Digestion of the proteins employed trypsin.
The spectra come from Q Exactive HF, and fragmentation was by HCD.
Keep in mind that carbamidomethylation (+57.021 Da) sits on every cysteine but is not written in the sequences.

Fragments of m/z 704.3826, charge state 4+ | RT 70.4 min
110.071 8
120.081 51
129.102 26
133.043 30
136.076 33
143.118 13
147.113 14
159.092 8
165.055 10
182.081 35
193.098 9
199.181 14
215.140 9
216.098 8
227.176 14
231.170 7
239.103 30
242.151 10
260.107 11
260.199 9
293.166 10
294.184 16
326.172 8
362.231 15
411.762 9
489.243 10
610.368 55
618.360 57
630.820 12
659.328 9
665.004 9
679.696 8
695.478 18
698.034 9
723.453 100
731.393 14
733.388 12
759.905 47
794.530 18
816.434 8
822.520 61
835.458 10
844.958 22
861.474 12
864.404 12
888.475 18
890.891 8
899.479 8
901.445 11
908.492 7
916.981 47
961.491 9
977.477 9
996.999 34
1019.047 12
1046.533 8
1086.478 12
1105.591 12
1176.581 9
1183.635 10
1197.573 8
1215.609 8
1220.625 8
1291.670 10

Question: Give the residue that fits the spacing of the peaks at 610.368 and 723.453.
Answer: The match is leucine or isoleucine (L/I): gap 113.085, residue mass 113.084.

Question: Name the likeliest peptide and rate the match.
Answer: {"VRPTVGIVCGSGLGGLADMLKDPQVFK": 0.99}

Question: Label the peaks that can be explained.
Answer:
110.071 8 none
120.081 51 b(2)-NH3(2+)
129.102 26 y(1)-H2O
133.043 30 C(cam) immonium
136.076 33 none
143.118 13 none
147.113 14 y(1)
159.092 8 none
165.055 10 none
182.081 35 none
193.098 9 none
199.181 14 none
215.140 9 none
216.098 8 none
227.176 14 none
231.170 7 none
239.103 30 none
242.151 10 internal GLA
260.107 11 internal VC
260.199 9 none
293.166 10 none
294.184 16 y(2)
326.172 8 none
362.231 15 b(7)(2+)
411.762 9 b(8)(2+)
489.243 10 none
610.368 55 b(6)
618.360 57 y(5)
630.820 12 none
659.328 9 none
665.004 9 y(19)(3+)
679.696 8 none
695.478 18 none
698.034 9 y(20)(3+)
723.453 100 b(7)
731.393 14 y(13)(2+)
733.388 12 y(6)
759.905 47 y(14)(2+)
794.530 18 a(8)
816.434 8 y(15)(2+)
822.520 61 b(8)
835.458 10 none
844.958 22 y(16)(2+)
861.474 12 y(7)
864.404 12 none
888.475 18 y(17)(2+)
890.891 8 none
899.479 8 none
901.445 11 none
908.492 7 none
916.981 47 y(18)(2+)
961.491 9 none
977.477 9 none
996.999 34 y(19)(2+)
1019.047 12 none
1046.533 8 y(20)(2+)
1086.478 12 none
1105.591 12 y(9)
1176.581 9 none
1183.635 10 b(12)
1197.573 8 none
1215.609 8 none
1220.625 8 y(10)
1291.670 10 y(11)

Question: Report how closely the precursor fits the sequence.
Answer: The computed m/z is 704.3806; the error is therefore +2.9 ppm.

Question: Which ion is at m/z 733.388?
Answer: m/z 733.388 represents y(6), namely the last 6 residues (DPQVFK), charge 1+.

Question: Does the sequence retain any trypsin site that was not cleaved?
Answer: n = 1; after K21.

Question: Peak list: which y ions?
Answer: y1, y2, y5, y6, y7, y9, y10, y11, y13, y14, y15, y16, y17, y18, y19 and y20.